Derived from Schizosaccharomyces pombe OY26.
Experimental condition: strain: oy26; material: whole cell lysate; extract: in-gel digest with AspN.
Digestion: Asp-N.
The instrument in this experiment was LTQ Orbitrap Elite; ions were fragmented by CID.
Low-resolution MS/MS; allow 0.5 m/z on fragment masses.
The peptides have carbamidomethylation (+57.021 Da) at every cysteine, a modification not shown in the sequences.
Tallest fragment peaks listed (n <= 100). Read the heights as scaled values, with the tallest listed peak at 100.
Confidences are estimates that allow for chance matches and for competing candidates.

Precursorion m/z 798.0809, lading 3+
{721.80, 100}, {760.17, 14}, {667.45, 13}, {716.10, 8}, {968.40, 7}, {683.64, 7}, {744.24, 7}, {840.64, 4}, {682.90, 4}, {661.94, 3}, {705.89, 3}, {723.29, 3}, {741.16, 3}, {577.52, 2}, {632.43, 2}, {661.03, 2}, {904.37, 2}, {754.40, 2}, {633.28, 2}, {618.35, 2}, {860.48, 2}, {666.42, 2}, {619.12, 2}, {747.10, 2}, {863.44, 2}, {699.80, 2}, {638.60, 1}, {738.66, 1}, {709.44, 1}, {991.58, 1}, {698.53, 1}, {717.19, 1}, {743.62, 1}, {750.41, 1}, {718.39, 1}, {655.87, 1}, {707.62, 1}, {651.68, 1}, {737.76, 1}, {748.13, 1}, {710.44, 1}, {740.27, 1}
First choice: DDARKKWGAEQVQIWRRSY, fairly high, 90%
Calculated mass: 2391.2196 Da
Share of listed intensity explained: 54%
Bonds covered: 4 of 18
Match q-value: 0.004
From protein: Phosphoglycerate mutase (gpm1, P36623)
Protein positions: 105-123
Order not shown by the fragments: A3-A9, Q11-Y19
Fragment ions: 721.80 is y17³⁺, 760.17 is y18³⁺, 682.90 is y10²⁺, 618.35 is y9²⁺